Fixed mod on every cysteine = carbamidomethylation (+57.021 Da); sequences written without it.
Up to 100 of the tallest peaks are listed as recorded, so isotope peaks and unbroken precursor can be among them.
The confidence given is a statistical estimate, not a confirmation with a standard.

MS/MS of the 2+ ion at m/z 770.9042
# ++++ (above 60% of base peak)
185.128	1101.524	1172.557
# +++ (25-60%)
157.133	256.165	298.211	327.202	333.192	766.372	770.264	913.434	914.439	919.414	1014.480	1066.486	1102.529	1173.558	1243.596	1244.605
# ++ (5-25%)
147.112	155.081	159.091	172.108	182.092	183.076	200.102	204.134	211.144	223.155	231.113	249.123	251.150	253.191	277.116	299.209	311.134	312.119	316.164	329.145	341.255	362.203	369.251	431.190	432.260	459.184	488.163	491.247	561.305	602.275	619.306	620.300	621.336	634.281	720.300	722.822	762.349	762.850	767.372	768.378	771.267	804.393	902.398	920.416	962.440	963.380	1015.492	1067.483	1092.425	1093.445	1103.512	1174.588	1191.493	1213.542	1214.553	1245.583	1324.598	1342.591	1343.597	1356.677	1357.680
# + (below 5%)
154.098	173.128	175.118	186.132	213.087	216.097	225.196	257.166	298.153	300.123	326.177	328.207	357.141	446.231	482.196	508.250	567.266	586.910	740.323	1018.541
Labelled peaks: 147.11 [y1], 157.13 [a2], 185.13 [b2], 186.13 [b2 M+1], 216.10 [int. GSA], 231.11 [int. TF-H2O], 249.12 [int. TF], 256.17 [int. ALA], 257.17 [int. ALA M+1], 298.21 [b3], 327.20 [int. ALAA], 328.21 [int. ALAA M+1], 341.26 [a4], 362.20 [y4], 369.25 [b4], 491.25 [y5], 602.28 [y6-NH3], 619.31 [y6], 766.37 [y7], 767.37 [y7 M+1], 768.38 [y7 M+2], 913.43 [y8], 914.44 [y8 M+1], 1014.48 [y9], 1015.49 [y9 M+1], 1101.52 [y10], 1102.53 [y10 M+1], 1172.56 [y11], 1173.56 [y11 M+1], 1243.60 [y12], 1244.61 [y12 M+1], 1356.68 [y13], 1357.68 [y13 M+1]
Leading candidate: IALAASTFFQEGSAK (firm, 99%)
Molecular formula: C70H109N17O22 | Calculated monoisotopic mass: 1539.7933 Da | Precursor mass error: +0.3 ppm | Measured neutral mass: 1539.794 Da | Order not fixed by the main ion series: I1-A2, G12-A14
Probably mixed in: QAEFFDNEEVWK (2+), giving 200.10 [b2], 329.15 [b3], 333.19 [y2], 432.26 [y3], 561.31 [y4], 804.39 [y6], 919.41 [y7], 1066.49 [y8], 1342.59 [y10]

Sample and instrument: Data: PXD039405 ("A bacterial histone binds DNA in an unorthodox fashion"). Sample conditions: organism: Bdellovibrio bacteriovorus; material: cells; extract: whole cell extract; method: Q Exactive, HCD, 120 min gradient. Protease for the digest: trypsin. Fragmentation was carried out by HCD.